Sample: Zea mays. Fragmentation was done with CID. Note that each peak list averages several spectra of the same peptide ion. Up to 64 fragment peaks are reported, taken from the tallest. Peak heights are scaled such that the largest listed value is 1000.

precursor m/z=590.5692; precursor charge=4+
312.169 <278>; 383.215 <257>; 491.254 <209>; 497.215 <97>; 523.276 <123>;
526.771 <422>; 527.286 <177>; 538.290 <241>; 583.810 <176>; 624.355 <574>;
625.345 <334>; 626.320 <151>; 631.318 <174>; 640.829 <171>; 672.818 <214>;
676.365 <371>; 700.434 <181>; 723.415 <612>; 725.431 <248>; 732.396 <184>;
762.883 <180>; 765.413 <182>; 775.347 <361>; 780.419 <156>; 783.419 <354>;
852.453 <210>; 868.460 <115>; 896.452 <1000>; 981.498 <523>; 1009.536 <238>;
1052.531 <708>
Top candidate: SSILHMLNLANLAEEVQIAHR, probability 99%
Modified residues: none
Calculated monoisotopic mass: 2358.2478 Da
From protein: Phosphoenolpyruvate carboxylase 1 (PEP1, P04711)
Organism: Zea mays
Residues the ladder does not order: S1-H5, M6-N8, A10-L12, Q17-I18, H20-R21
Peaks accounted for:
  312.169 y2
  383.215 y3
  491.254 y8++
  526.771 y9++
  538.290 b5
  624.355 y5
  631.318 y11-H2O++
  723.415 y6
  732.396 y13++
  780.419 y14-H2O++
  852.453 y7
  868.460 a8
  896.452 b8
  981.498 y8
  1009.536 b9
  1052.531 y9